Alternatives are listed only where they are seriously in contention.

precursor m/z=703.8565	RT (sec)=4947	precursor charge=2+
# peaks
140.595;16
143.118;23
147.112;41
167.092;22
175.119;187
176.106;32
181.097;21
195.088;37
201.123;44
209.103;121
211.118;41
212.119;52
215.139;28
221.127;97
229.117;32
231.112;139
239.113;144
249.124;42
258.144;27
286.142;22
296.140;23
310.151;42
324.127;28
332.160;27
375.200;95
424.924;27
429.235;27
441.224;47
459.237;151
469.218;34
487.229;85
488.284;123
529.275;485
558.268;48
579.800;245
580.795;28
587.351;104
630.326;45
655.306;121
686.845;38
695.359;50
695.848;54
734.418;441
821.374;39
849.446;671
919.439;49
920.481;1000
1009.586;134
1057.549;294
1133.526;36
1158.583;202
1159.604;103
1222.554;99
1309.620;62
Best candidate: FTTHADFVLAER
Conf.: very strong
Chemical formula: C64H95N17O19
Explained intensity: 79%
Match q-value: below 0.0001
Taxon: Bdellovibrio bacteriovorus
Neutral mass: 1405.698 Da
Annotation: y1 175.119; y3 375.200; y4 488.284; y5 587.351; y6 734.418; y7 849.446; y8 920.481; y9 1057.549; y9^2 529.275; y10 1158.583; y10^2 579.800; y11^2 630.326; b2 249.124; b4 487.229; b5 558.268; b8 919.439; b2-H2O 231.112; b3-H2O 332.160; b4-H2O 469.218; a2 221.127; a4 459.237; internal HA 209.103; internal TH-CO 211.118; internal TH 239.113; internal THA 310.151

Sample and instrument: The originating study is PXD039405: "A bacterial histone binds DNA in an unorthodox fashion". Proteins were digested with trypsin. Which fragmentation method? HCD.